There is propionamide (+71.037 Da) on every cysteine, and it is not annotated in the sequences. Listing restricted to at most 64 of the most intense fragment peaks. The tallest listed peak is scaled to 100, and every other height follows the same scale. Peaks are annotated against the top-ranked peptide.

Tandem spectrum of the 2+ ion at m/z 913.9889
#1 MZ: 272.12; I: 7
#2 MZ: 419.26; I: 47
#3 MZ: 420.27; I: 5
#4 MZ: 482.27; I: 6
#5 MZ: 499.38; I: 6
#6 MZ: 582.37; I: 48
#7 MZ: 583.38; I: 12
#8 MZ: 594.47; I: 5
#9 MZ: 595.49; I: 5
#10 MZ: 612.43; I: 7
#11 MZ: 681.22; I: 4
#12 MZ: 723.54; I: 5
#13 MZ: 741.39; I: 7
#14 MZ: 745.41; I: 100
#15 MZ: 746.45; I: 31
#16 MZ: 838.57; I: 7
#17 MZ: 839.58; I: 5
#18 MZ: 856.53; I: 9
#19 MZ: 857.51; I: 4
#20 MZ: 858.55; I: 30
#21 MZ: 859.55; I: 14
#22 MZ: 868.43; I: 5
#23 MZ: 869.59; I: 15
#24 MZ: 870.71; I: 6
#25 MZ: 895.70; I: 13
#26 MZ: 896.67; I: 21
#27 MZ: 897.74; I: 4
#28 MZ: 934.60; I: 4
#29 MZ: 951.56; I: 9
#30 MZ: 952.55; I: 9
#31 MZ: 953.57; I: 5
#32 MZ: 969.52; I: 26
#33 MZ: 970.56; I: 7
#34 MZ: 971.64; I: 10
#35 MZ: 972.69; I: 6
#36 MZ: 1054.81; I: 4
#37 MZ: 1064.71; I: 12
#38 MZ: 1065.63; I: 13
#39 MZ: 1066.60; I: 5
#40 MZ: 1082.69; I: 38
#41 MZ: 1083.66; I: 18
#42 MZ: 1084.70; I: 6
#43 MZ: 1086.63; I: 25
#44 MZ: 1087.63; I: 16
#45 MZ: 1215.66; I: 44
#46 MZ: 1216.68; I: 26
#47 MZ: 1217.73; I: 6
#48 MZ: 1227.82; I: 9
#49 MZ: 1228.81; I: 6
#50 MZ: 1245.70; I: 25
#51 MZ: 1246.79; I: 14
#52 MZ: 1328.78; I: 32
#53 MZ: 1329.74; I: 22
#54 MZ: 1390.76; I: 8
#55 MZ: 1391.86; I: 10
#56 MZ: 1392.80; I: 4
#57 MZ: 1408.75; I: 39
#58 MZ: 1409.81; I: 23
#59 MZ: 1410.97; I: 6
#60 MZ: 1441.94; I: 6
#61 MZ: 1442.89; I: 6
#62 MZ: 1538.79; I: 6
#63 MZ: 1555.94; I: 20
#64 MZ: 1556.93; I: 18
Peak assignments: {"419.26": "y3 +FPR", "582.37": "y4 +Y", "745.41": "y5 +Y", "858.55": "y6 +L", "971.64": "y7 +L", "1086.63": "y8 +D", "1215.66": "y9 +E", "1328.78": "y10 +L", "1441.94": "y11 +L", "499.38": "b5", "612.43": "b6 +L", "741.39": "b7 +E", "856.53": "b8 +D", "969.52": "b9 +L", "1082.69": "b10 +L", "1245.70": "b11 +Y", "1408.75": "b12 +Y", "482.27": "b5-NH3", "594.47": "b6-H2O", "723.54": "b7-H2O", "838.57": "b8-H2O", "951.56": "b9-H2O", "952.55": "b9-NH3", "1064.71": "b10-H2O", "1065.63": "b10-NH3", "1227.82": "b11-H2O", "1390.76": "b12-H2O", "1391.86": "b12-NH3", "1555.94": "y12 or b13", "420.27": "y3 iso1", "583.38": "y4 iso1", "746.45": "y5 iso1", "857.51": "b8 iso1", "859.55": "y6 iso1", "970.56": "b9 iso1", "972.69": "y7 iso1", "1066.60": "b10-NH3 iso1", "1083.66": "b10 iso1", "1087.63": "y8 iso1", "1216.68": "y9 iso1", "1246.79": "b11 iso1", "1329.74": "y10 iso1", "1392.80": "b12-NH3 iso1", "1409.81": "b12 iso1", "1442.89": "y11 iso1"}
Proposed peptides: {"TGINLLEDLLYYFPR": 0.99}
PTMs: none | Calculated monoisotopic mass: 1825.9614 Da | Error: +1.0 ppm | Intensity explained: 85% | Bonds covered: 9 of 14 | Stretches of unproven order: T1-N4, F13-R15

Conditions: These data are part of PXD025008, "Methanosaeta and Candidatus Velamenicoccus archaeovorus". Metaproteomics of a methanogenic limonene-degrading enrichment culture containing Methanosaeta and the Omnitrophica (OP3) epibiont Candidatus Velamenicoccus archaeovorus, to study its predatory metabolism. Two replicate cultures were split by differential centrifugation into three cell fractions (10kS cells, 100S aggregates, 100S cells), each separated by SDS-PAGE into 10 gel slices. The sample: run type: fraction series; organism: Methanosaeta and Candidatus Velamenicoccus archaeovorus (enrichment culture); material: cells; medium: methanogenic medium with limonene as carbon source; extract: 10 000 S pellet (10kS cells); fraction: gel slice 04. The proteins had been digested by trypsin. The peptide ions were fragmented by CID; the mass spectrometer was LTQ Orbitrap Velos. Fragment masses are of low resolution, good to about 0.5 m/z.